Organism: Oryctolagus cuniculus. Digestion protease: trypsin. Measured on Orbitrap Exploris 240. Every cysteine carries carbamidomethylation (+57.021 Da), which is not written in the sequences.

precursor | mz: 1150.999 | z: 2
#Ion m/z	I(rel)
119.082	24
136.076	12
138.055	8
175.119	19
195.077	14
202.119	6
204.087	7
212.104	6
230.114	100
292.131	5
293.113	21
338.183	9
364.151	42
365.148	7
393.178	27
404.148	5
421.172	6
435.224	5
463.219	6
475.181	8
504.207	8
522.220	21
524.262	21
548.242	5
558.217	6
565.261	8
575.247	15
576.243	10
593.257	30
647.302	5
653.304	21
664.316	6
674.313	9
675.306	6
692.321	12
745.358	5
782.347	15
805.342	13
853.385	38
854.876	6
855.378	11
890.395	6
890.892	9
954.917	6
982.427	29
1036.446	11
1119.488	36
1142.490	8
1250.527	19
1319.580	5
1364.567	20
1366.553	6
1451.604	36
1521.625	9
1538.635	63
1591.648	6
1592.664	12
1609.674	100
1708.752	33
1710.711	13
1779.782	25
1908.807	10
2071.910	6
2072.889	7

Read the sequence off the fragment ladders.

The neutral mass of the precursor (m/z 1150.999, 2+) is 2299.983 Da.

y ions: C-terminus first, starting mass water plus a proton (19.018):
y1 175.119: +156.101 = R
y2 338.183: +163.064 = Y
y3 524.262: +186.079 = W
y4 653.304: +129.042 = E
y5 782.347: +129.043 = E
y6 853.385: +71.038 = A
y7 982.427: +129.042 = E
y8 1119.488: +137.061 = H
y9 1250.527: +131.039 = M
y10 1364.567: +114.040 = N
y11 1451.604: +87.037 = S
y12 1538.635: +87.031 = S
y13 1609.674: +71.039 = A
y14 1708.752: +99.078 = V
y15 1779.782: +71.030 = A
y16 1908.807: +129.025 = E
Intact peptide (MH+) less the final y ion: 392.18 = a gap of unknown composition

b series read N-terminus first; origin at a proton (1.007):
b2 230.114: +229.107 = perhaps Q + T (order unknown)
b3 393.178: +163.064 = Y
b4 522.220: +129.042 = E
b5 593.257: +71.037 = A
b6 692.321: +99.064 = V
b? 1319.580: +627.259 = a gap of unknown composition

Sequence with mass gaps: {229.107}YEAVASSNMHEAEEWYR.

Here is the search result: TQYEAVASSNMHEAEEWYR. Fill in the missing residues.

Gap 229.107 -> TQ (229.106)
Total: 2299.980 Da calculated, 2299.983 Da from the precursor.

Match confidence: confident, 99%
Marked peaks:
Imm-Y: 136.076
y1: 175.119
a2: 202.119
b2-H2O: 212.104
b2: 230.114
int QY: 292.131
int YE: 293.113
y2: 338.183
int YEA: 364.151
b3: 393.178
int QYE: 421.172
int YEAV: 463.219
b4-H2O: 504.207
b4: 522.220
y3: 524.262
a5: 565.261
b5-H2O: 575.247
b5: 593.257
y4: 653.304
b6-H2O: 674.313
b6-NH3: 675.306
b6: 692.321
b7-H2O: 745.358
y5: 782.347
y13++: 805.342
y6: 853.385
y14++: 854.876
y14++ 13C: 855.378
y15++: 890.395
y15++ 13C: 890.892
y16++: 954.917
y7: 982.427
y17++: 1036.446
y8: 1119.488
prec-NH3++: 1142.490
y9: 1250.527
b12: 1319.580
y10: 1364.567
y11: 1451.604
y12: 1538.635
y13: 1609.674
y14: 1708.752
y15: 1779.782
y16: 1908.807